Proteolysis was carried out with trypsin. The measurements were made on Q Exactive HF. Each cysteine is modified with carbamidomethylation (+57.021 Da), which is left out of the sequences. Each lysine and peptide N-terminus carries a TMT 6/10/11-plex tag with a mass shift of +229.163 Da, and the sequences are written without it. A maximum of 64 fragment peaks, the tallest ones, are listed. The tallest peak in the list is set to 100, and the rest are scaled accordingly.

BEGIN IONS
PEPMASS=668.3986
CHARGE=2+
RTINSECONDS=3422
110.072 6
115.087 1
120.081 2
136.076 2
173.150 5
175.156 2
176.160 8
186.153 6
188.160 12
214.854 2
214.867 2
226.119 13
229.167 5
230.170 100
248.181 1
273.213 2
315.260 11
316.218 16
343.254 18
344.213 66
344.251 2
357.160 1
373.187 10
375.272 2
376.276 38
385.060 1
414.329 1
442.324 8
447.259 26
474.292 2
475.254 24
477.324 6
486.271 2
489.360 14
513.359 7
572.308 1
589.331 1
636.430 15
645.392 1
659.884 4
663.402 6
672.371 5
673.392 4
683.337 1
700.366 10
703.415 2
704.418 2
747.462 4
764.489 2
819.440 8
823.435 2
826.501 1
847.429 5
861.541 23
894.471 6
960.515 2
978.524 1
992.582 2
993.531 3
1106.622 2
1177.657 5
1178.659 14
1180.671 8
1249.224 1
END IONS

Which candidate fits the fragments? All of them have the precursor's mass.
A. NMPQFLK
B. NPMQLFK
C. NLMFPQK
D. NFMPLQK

Best fit: A
A count of matched b and y ions gives 12 for A, 8 for B, 4 for C and 4 for D.

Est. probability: 0.99
Peak labels:
ion	m/z
imm. F	120.081
PQ internal	226.119
tag ion	230.170
a1	316.218
b1	344.213
MPQ internal	357.160
PQF internal	373.187
y1	376.276
a2	447.259
b2	475.254
PQFL internal	486.271
y2	489.360
b3	572.308
y3	636.430
p-NH3(2+)	659.884
a4	672.371
b4-NH3	683.337
b4	700.366
y4-NH3	747.462
y4	764.489
a5	819.440
b5	847.429
y5	861.541
b6	960.515
y6	992.582